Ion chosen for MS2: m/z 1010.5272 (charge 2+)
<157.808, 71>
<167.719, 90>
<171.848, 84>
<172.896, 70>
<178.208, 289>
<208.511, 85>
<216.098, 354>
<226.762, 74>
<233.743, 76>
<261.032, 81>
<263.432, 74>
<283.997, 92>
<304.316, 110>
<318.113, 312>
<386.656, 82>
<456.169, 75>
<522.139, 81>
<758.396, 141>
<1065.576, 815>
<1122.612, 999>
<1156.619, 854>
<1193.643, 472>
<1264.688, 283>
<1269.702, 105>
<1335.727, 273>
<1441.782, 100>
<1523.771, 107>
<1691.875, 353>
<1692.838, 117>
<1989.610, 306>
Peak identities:
758.396  y7
1065.576  y10
1122.612  y11
1193.643  y12
1264.688  y13
1335.727  y14
1523.771  y16
1691.875  y18
216.098  b2
Proposed sequence: TNIPAGMAAAGPPLGPMLGQR [high]
Modifications: none
Elemental formula: C87H146N26O25S2
Monoisotopic mass: 2019.0394 Da
Precursor mass error: +0.2 ppm
Intensity explained: 54%
Bond coverage: 9 of 20
Order not shown by the fragments: T1-N2, P4-A5, G6-M7, P12-L14, G15-R21

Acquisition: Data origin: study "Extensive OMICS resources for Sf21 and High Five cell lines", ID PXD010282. Species in the dataset: Spodoptera frugiperda and Trichoplusia ni. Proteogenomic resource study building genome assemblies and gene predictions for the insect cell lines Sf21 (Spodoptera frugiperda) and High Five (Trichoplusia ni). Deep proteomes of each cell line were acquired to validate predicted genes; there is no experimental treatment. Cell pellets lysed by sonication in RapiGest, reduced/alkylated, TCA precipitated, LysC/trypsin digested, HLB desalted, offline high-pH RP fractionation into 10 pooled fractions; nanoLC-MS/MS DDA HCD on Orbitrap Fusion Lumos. The sample: strain: High Five; material: cells; extract: tryptic peptides, high pH reversed-phase prefractionated; method: MaxQuant Andromeda peak list, HCD FTMS. The enzyme used for digestion was trypsin. The peak lists were processed by MaxQuant, which moves fragments of known charge to their 1+ m/z.